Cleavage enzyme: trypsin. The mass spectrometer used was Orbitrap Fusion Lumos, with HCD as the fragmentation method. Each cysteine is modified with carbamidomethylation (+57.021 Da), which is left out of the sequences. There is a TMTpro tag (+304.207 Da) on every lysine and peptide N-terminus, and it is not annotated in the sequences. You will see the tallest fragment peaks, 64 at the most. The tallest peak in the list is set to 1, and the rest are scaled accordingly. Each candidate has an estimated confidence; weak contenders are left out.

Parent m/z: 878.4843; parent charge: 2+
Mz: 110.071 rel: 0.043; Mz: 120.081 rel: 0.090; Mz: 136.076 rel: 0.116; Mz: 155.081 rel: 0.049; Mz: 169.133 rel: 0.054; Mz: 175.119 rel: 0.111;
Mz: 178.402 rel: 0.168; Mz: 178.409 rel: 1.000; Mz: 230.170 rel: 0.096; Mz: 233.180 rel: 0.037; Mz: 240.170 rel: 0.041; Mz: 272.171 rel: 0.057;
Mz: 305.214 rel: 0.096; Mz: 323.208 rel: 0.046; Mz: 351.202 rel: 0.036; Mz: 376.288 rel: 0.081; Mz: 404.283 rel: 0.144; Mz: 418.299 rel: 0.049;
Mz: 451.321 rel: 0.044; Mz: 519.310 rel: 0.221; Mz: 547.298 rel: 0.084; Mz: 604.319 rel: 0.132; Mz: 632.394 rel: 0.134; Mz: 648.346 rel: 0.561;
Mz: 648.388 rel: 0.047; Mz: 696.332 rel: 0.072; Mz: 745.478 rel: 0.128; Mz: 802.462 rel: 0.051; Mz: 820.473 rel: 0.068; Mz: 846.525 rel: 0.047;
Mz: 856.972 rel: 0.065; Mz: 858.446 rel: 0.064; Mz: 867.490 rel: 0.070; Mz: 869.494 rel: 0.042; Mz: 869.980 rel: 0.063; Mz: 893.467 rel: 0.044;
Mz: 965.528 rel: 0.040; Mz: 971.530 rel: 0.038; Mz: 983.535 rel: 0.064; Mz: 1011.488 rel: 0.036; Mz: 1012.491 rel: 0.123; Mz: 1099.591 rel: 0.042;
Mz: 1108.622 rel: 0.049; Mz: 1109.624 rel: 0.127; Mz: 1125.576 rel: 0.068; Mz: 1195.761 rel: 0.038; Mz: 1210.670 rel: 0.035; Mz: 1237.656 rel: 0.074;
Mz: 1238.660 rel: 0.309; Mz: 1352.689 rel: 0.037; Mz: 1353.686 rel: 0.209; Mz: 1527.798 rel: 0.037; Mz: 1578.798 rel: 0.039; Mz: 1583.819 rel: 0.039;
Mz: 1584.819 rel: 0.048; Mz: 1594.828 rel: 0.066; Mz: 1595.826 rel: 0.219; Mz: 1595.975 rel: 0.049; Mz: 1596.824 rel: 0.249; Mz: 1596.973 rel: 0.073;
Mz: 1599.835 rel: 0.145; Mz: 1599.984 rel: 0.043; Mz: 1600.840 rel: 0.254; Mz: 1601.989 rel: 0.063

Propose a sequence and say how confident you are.
VDLITFDTPFAGR (prob. 99%)

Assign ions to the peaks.
648.346 [y6], 519.310 [b2], 404.283 [b1], 632.394 [b3], 745.478 [b4], 175.119 [y1], 305.214 [tag ion], 120.081 [imm F], 547.298 [y5], 376.288 [a1], 1237.656 [y11], 1108.622 [b7], 846.525 [b5], 1352.689 [y12], 1011.488 [y9]

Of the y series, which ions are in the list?
y1, y5, y6, y9, y11 and y12.

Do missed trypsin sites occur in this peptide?
Zero.